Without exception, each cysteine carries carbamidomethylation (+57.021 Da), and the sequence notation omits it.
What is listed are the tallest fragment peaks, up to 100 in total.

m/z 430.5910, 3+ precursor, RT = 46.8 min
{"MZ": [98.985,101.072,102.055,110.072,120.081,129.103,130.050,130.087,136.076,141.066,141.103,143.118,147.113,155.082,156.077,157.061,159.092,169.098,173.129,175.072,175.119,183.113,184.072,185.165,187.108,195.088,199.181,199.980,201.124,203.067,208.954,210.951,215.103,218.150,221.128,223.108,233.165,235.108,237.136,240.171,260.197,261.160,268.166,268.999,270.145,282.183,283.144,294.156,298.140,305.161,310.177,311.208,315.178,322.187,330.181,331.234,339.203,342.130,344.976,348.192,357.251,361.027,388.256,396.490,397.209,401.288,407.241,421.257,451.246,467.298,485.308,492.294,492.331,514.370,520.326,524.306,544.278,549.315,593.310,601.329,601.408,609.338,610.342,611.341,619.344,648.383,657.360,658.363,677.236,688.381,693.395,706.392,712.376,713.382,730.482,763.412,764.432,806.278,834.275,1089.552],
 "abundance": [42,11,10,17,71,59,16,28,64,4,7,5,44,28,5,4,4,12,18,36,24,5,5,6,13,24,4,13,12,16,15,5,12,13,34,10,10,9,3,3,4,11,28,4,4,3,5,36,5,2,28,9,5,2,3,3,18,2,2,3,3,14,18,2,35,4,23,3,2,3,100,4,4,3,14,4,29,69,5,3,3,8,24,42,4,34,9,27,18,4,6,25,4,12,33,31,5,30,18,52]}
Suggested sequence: GHVLLEGVPGLAK, probability 99%
PTMs: none
Matched intensity: 29%
Residues the ladder does not order: G1-H2, E6-G7
Fragment assignments: imm(E) 102.055; imm(H) 110.072; y1-H2O 129.103; y1-NH3 130.087; y1 147.113; b2 195.088; y2-NH3 201.124; y2 218.150; int(PGL) 268.166; b3 294.156; y3 331.234; int(PGLA) 339.203; y4 388.256; b4 407.241; y5 485.308; a5 492.331; b5 520.326; b7-H2O 688.381; b7 706.392

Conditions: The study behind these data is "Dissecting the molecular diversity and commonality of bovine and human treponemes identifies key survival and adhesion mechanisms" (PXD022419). The sample: organism: Treponema phagedenis; material: cell pellet. Protease: trypsin. Note that the instrument was Q Exactive.